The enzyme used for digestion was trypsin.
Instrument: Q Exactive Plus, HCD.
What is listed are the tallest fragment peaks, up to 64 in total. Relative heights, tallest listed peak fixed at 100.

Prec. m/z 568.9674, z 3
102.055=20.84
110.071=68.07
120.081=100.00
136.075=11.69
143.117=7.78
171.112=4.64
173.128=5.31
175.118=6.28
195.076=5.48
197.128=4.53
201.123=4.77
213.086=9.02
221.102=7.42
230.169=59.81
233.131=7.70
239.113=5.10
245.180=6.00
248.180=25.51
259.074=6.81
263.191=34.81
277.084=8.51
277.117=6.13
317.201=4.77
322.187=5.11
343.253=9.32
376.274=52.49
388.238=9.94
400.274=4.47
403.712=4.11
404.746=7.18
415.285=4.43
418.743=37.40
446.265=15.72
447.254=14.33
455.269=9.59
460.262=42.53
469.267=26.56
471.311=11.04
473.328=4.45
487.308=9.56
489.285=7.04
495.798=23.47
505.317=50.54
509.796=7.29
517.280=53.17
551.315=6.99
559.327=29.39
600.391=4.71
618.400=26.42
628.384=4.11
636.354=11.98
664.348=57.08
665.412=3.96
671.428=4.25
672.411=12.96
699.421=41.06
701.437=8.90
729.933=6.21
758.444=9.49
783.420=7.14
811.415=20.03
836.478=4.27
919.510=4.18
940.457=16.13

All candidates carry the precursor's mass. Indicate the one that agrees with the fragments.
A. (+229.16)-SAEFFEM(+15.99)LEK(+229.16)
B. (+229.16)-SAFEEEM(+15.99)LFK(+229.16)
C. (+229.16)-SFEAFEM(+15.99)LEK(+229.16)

A = (+229.16)-SAEFFEM(+15.99)LEK(+229.16). The b and y ions that match come to 9 for A, 4 for B and 7 for C.

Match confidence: 99%
Peak identities: 102.06 is imm. E, 120.08 is imm. F, 230.17 is cleaved tag, 317.20 is b1, 376.27 is y1, 388.24 is b2, 487.31 is y2-H2O, 489.29 is a3, 505.32 is y2, 517.28 is b3, 600.39 is y3-H2O, 618.40 is y3, 636.35 is a4, 664.35 is b4, 701.44 is y4-CH4SO, 783.42 is a5, 811.42 is b5, 940.46 is b6